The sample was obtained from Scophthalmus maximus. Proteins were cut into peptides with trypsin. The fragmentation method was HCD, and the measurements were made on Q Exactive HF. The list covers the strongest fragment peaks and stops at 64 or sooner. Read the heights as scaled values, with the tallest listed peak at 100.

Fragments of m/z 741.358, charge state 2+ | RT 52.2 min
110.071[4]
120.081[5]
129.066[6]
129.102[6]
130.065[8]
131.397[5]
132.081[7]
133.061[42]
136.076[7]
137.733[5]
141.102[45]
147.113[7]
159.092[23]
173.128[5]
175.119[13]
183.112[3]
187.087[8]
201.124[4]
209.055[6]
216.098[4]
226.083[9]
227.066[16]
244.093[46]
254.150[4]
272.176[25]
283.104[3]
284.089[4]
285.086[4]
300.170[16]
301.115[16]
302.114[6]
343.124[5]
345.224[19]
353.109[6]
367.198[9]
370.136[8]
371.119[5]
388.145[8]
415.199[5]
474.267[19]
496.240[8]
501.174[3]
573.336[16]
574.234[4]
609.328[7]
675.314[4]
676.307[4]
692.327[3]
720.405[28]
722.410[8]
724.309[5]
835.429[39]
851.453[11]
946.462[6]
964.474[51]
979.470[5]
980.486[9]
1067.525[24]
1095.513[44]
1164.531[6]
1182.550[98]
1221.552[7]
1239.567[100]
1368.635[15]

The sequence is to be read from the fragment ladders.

Taking the precursor at m/z 741.358 with its charge of 2+, we get a neutral mass of 1480.701 Da.

y series read C-terminus first; origin at water plus a proton (19.018):
y1 147.113: +128.095 = K
y3 367.198: +220.085 = a gap that could be G + Y
y4 496.240: +129.042 = E
y5 609.328: +113.088 = L/I
y6 722.410: +113.082 = L/I
y7 851.453: +129.043 = E
y8 980.486: +129.033 = E
y9 1067.525: +87.039 = S
y10 1182.550: +115.025 = D
y11 1368.635: +186.085 = W
What is left from the last y ion to MH+: 113.07 = L/I

From a start of one proton (1.007), the b ions read from the N-terminal end:
b2 300.170: +299.163 = a gap that could be L/I + W
b3 415.199: +115.029 = D

These singly charged ions give only part of the sequence: LWDSEELLE(220.085 Da)K. L stands for leucine or isoleucine, which have the same mass.

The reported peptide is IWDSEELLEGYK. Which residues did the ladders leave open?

220.085 Da is GY, whose residues add up to 220.085.
Total: 1480.709 Da calculated, 1480.701 Da from the precursor.

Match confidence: fairly high
Ion assignments: y1-18 (129.10) | immonium Y (136.08) | y1 (147.11) | immonium W (159.09) | a2 (272.18) | b2 (300.17) | y3 (367.20) | b3 (415.20) | y4 (496.24) | y5 (609.33) | y11-17^2+ (676.31) | y6 (722.41) | y7 (851.45) | y8 (980.49) | y9 (1067.53) | y10-18 (1164.53) | y10 (1182.55) | y11 (1368.64)
Apparently also in the isolation window: DQGSMEDFVEGLR/2 at m/z 741.83, with y1 (175.12) | b2 (244.09) | b3 (301.12) | y3 (345.22) | b4 (388.15) | y4 (474.27) | y5 (573.34) | y6 (720.41) | y7 (835.43) | y8 (964.47) | y9 (1095.51) | y11 (1239.57)